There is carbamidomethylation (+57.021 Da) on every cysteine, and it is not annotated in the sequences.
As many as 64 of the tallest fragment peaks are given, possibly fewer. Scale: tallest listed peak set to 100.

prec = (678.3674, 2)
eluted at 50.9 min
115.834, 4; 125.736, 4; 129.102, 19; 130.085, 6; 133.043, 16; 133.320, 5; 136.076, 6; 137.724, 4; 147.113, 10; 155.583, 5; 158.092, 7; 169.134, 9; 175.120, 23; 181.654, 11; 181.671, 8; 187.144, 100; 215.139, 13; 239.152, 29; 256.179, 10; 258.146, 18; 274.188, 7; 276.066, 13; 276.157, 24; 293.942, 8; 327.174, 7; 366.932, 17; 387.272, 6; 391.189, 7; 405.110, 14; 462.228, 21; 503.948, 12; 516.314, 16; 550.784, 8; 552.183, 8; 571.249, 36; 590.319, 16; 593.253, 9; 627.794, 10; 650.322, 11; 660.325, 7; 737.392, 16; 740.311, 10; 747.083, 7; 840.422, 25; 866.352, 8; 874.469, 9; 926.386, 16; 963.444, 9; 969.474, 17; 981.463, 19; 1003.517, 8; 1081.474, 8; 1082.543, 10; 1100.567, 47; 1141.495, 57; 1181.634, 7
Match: VRPETAADEIVR, 0.99
Modifications: none | Monoisotopic mass: 1354.7205 Da | Bond coverage: 7 of 11 | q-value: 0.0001 | Protein: Steroid C26-monooxygenase (cyp125, P9WPP1) | Species: Mycobacterium tuberculosis | Order not shown by the fragments: V1-R2, T5-D8
Matched peaks: 175.12 y1 | 274.19 y2 | 387.27 y3 | 516.31 y4 | 874.47 y8 | 1003.52 y9 | 1100.57 y10 | 550.78 y10^2 | 256.18 b2 | 840.42 b8 | 969.47 b9 | 1082.54 b10 | 1181.63 b11 | 158.09 y1-NH3 | 239.15 b2-NH3

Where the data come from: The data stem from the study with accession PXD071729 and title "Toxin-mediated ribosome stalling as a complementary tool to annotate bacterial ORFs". The sample was obtained from Mycobacterium tuberculosis H37Rv. The proteins had been digested by trypsin. What were the spectra measured on? Orbitrap Eclipse.